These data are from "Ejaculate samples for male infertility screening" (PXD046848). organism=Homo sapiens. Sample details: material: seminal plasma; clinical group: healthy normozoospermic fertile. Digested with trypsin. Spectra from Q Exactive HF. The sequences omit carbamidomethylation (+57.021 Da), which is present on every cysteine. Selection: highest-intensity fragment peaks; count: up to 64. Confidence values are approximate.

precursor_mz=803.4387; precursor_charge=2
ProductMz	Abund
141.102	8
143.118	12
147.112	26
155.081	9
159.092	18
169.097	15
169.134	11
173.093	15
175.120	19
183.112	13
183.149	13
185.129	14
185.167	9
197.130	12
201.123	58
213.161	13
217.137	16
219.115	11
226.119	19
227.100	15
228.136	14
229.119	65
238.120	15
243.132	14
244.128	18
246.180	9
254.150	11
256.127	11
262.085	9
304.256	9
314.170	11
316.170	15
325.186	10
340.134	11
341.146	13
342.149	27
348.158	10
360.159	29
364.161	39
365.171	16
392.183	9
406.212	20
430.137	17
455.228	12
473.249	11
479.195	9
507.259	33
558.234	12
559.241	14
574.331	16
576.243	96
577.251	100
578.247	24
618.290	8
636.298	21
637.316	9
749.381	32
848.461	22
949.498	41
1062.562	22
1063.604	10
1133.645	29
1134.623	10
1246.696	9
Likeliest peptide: EVMLALTVLETCVK [probable, 90%]
Formula: C70H124N16O22S2; Theoretical neutral mass: 1604.8518 Da
Assignments:
mz,ion
147.112,y(1)
201.123,a(2)
229.119,b(2)
246.180,y(2)
316.170,int MLA
342.149,b(3)-H2O
360.159,b(3)
406.212,y(3)
455.228,b(4)-H2O
473.249,b(4)
507.259,y(4)
618.290,y(5)-H2O
636.298,y(5)
749.381,y(6)
848.461,y(7)
949.498,y(8)
1133.645,y(10)
1246.696,y(11)